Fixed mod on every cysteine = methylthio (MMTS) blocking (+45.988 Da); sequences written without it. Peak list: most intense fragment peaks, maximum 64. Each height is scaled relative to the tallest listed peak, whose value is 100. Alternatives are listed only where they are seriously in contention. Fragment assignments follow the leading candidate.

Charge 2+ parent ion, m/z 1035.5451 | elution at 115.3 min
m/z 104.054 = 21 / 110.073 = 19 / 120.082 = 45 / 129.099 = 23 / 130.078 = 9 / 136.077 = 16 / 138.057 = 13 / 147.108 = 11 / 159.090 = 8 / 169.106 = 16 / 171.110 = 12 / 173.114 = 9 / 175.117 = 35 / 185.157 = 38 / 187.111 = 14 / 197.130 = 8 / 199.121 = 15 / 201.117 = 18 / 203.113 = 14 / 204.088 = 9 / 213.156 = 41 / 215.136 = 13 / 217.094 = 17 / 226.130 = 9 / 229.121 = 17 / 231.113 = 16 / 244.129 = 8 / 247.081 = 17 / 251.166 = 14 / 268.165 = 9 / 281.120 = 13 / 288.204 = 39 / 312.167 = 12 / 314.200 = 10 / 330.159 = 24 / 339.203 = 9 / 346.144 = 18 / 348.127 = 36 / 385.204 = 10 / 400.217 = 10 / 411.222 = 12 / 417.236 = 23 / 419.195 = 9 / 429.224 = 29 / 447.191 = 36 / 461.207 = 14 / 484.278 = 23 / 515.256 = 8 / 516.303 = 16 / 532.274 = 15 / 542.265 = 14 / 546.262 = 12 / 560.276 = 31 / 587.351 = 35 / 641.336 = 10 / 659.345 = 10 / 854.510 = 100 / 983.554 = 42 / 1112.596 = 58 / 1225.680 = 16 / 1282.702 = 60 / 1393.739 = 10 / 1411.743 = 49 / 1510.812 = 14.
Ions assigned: 854.51: y8; 1282.70: y12; 1112.60: y10; 1411.74: y13; 983.55: y9; 288.20: y2; 447.19: TDMV internal; 587.35: y5; 175.12: y1; 560.28: b5; 104.05: imm(M); 346.14: DMV internal; 229.12: VE internal; 1225.68: y11; 461.21: LTDM internal; 542.27: b5-H2O; 1510.81: y14; 411.22: b4-H2O; 1393.74: y13-H2O; 641.34: b6-H2O; 400.22: y3-NH3; 659.35: b6; 339.20: PAVA internal; 268.17: PAV internal
Best candidate: VLTDMVEGLEEPAVAVELR, confident, 99%
Theoretical neutral mass: 2069.0715 Da; Precursor mass error: +2.0 ppm; Explained intensity: 50%; Bond coverage: 10 of 18; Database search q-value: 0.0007; Observed mass: 2069.076 Da; Residues whose order the peaks leave open: V1-M5, P12-V14, A15-E17

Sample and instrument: This one is from Solanum tuberosum. Recorded for this sample: material: tuber tissue. Protein digestion was performed with trypsin. MS/MS acquired on Q Exactive.